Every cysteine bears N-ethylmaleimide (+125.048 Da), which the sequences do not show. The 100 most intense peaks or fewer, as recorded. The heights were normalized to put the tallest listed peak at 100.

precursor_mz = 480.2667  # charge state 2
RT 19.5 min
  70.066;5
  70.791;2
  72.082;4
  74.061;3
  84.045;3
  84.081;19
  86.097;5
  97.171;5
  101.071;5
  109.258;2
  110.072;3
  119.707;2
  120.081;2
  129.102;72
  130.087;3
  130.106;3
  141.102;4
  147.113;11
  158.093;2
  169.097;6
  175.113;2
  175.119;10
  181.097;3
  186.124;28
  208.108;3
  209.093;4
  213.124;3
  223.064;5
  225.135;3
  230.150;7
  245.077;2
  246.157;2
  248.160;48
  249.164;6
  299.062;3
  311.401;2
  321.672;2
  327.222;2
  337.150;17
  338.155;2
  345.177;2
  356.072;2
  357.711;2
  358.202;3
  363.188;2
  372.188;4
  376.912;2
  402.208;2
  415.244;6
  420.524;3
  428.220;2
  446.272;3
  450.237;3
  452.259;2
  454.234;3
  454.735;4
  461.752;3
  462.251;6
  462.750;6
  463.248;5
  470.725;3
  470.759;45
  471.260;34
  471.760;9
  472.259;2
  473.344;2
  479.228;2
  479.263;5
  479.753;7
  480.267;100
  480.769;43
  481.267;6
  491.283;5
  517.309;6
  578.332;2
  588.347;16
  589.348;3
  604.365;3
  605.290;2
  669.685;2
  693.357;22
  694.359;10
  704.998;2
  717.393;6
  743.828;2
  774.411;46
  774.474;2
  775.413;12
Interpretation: GKGEAASLAR
Est. probability: 99%
Alternative assignments: none in contention
Molecular formula: C39H70N14O14
Monoisotopic mass: 958.5196 Da
Precursor mass error: -0.8 ppm
Bond coverage: 7 of 9
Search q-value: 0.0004
Source protein: non-specific serine/threonine protein kinase (Gcn2, A0A0B4KHX7)
Observed mass: 958.519 Da
Residues whose order the peaks leave open: G1-K2, S7-L8
Fragment matches: {"84.045": "immonium E-H2O", "84.081": "immonium K-NH3", "86.097": "immonium L/I", "158.093": "y1-NH3", "169.097": "b2-NH3", "175.119": "y1", "186.124": "b2", "225.135": "b3-H2O", "246.157": "y2", "372.188": "b4", "446.272": "y4", "480.267": "precursor(2+)", "480.769": "precursor(2+)+i", "481.267": "precursor(2+)+2i", "517.309": "y5", "588.347": "y6", "589.348": "y6+i", "717.393": "y7", "774.411": "y8", "775.413": "y8+i"}

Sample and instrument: Taxonomy: Drosophila melanogaster. Sample details: strain: S2R+; material: cells; genotype: control knockdown (lacZ dsRNA). For digestion, trypsin was used. Fragmentation was carried out by HCD, with Q Exactive Plus as the instrument.